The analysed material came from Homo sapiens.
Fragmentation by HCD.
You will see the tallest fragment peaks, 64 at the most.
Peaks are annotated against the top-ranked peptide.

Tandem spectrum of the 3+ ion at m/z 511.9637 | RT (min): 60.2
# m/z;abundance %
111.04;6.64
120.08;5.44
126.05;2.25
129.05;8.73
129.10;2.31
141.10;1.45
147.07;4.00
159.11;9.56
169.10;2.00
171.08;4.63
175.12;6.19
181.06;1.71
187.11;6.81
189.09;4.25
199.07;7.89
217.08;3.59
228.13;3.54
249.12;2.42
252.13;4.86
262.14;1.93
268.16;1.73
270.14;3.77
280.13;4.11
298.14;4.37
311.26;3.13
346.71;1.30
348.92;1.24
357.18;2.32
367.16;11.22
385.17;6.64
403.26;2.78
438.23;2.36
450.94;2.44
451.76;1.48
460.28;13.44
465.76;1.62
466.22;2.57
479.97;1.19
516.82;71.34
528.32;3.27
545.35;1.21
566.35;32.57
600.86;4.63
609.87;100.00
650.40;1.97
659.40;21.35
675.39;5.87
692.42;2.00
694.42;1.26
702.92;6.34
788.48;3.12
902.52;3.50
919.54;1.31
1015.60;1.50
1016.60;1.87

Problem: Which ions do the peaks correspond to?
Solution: 120.08 is imm. F | 159.11 is int(SV-CO) | 169.10 is int(SV-H2O) | 175.12 is y1 | 187.11 is int(SV) | 189.09 is a2 | 199.07 is b2-H2O | 217.08 is b2 | 228.13 is int(LN) | 249.12 is int(FT) | 298.14 is b3-H2O | 346.71 is y5²⁺ | 385.17 is b4-H2O | 403.26 is y6²⁺ | 451.76 is y7-NH3²⁺ | 460.28 is y7²⁺ | 516.82 is y8²⁺ | 528.32 is y4-NH3 | 545.35 is y4 | 566.35 is y9²⁺ | 600.86 is y10-H2O²⁺ | 609.87 is y10²⁺ | 650.40 is y11-H2O²⁺ | 659.40 is y11²⁺ | 675.39 is y5-NH3 | 692.42 is y5 | 702.92 is y12²⁺ | 788.48 is y6-NH3 | 902.52 is y7-NH3 | 919.54 is y7 | 1015.60 is y8-NH3 | 1016.60 is y8-NH3 13C

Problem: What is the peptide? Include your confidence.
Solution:
* ESVSVLNLFTRIR (0.99)

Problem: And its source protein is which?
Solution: Fizzy-related protein homolog (FZR1, Q9UM11), residues 484 to 496.